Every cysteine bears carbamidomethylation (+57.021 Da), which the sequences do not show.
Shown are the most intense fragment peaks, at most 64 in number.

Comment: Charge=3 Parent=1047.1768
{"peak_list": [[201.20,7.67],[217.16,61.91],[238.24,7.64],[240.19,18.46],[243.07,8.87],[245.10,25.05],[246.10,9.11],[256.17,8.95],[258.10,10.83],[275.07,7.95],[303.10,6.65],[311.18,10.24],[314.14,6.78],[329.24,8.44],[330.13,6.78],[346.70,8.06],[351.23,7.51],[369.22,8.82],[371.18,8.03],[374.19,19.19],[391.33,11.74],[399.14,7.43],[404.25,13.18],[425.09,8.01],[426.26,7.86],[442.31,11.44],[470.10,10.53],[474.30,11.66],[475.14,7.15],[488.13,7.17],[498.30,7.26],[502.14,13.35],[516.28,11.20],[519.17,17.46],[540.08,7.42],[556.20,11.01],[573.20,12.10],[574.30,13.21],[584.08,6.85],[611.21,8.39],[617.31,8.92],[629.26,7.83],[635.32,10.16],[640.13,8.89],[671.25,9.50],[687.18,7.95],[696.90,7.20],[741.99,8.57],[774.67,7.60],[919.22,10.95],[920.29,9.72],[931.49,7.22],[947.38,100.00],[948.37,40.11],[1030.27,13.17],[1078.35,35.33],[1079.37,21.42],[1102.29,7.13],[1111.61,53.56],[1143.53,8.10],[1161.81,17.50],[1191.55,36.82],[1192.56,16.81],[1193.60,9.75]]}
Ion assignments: {"a2": 217.16, "b2": 245.10, "y2": 303.10, "b3": 374.19, "y3": 404.25, "y8++ or a4": 474.30, "b4": 502.14, "y4": 519.17, "b5-NH3": 556.20, "b5": 573.20, "y5-NH3": 617.31, "b6": 687.18, "b8": 919.22, "y8": 947.38, "y8 iso1": 948.37, "y9": 1078.35, "y9 iso1": 1079.37, "y21++": 1161.81, "y10": 1191.55, "y10 iso1": 1192.56}
Potential peptides:
1. MIEQANMTPGTIFLSSQVLMPSEDDTKR | 90%
Precursor mass error: +1.6 ppm; Share of listed intensity explained: 53%; Cleavages seen: 13 of 27; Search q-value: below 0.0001; Protein: Uncharacterized HTH-type transcriptional regulator YmfC (ymfC, O31761); Organism: Bacillus subtilis; Neutral mass: 3138.509 Da; Residues whose order the peaks leave open: M1-I2, P9-V18, P21-D24, K27-R28

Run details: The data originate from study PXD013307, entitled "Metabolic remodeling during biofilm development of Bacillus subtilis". The sample material stems from Bacillus subtilis subsp. subtilis NCIB 3610 = ATCC 6051 = DSM 10. Recorded for this sample: strain: NCIB 3610; material: pellicle biofilm cells; time: 28 h. enzyme=trypsin. How were the ions fragmented? By HCD. MS2 resolution: low (0.5 m/z tolerance).